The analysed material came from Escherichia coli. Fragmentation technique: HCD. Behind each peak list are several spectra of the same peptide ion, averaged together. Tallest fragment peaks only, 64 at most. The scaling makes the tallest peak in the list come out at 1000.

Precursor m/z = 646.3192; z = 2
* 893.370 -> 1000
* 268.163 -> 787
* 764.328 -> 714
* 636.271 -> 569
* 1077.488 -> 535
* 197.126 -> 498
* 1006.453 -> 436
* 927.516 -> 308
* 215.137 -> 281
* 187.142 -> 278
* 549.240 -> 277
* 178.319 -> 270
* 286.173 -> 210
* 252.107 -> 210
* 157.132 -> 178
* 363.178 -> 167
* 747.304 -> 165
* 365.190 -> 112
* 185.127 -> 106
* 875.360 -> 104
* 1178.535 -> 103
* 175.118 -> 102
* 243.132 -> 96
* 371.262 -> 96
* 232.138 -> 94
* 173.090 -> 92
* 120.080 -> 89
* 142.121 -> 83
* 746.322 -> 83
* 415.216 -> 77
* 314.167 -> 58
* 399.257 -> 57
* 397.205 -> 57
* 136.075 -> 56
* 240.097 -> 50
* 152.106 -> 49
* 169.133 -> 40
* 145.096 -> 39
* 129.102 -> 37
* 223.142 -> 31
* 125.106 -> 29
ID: LTALEQSGEMGR
Conf.: 0.99
Alternatives: nothing close
Modified residues: none | Calculated mass: 1290.6238 Da | Protein: Protein TraW (traW, P18472)
Peak annotations: {"145.096": "internal TA-CO", "157.132": "internal AL-CO", "173.090": "internal TA", "175.118": "y1", "185.127": "internal AL", "187.142": "a2", "197.126": "b2-H2O", "215.137": "b2", "232.138": "y2", "243.132": "internal LE", "268.163": "b3-H2O", "286.173": "b3", "314.167": "internal ALE", "363.178": "y3", "371.262": "a4", "399.257": "b4", "415.216": "internal TALE", "549.240": "y5", "636.271": "y6", "746.322": "y7-H2O", "747.304": "y7-NH3", "764.328": "y7", "875.360": "y8-H2O", "893.370": "y8", "1006.453": "y9", "1077.488": "y10", "1178.535": "y11"}